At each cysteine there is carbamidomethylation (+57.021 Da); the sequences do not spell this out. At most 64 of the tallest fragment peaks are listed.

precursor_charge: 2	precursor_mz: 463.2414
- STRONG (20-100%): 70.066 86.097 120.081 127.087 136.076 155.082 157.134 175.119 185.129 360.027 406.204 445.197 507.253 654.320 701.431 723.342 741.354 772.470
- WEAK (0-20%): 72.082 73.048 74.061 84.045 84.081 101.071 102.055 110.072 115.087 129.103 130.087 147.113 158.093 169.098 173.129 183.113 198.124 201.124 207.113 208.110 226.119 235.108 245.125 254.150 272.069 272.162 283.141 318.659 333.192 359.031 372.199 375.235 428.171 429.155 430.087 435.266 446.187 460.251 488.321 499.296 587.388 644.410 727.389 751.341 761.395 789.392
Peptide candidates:
  ALSFTGSSR [very high, 99%]
Molecular formula: C39H64N12O14
Matched intensity: 51%
Backbone bonds with an ion: 5 of 8
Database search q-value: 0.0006
Species: Sordaria macrospora
Observed mass: 924.468 Da
Order not fixed by the main ion series: A1-L2, G6-S8
Assigned peaks: 74.061 = immonium T; 86.097 = immonium L/I; 120.081 = immonium F; 157.134 = a2; 158.093 = y1-NH3; 173.129 = internal LS-CO; 175.119 = y1; 183.113 = internal LS-H2O; 185.129 = b2; 201.124 = internal LS; 207.113 = internal SF-CO; 235.108 = internal SF; 245.125 = y2-NH3; 254.150 = b3-H2O; 272.162 = b3; 318.659 = y6-H2O²⁺; 406.204 = y4; 507.253 = y5; 654.320 = y6; 723.342 = y7-H2O; 741.354 = y7

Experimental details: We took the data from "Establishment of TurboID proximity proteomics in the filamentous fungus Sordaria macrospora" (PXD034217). The analysed material came from Sordaria macrospora. Conditions of this sample: material: mycelium; medium: Sordaria Westergaard's medium with 50 nM biotin and 40 mg/L arginine; time: 4 days growth; treatment: biotin boost 10 µM, 30 min; extract: biotin affinity purification (Strep-Tactin). The proteins were cleaved with trypsin. The data come from Q Exactive HF. Multiply charged fragments may be listed at their singly charged m/z, since the data were charge-deconvoluted.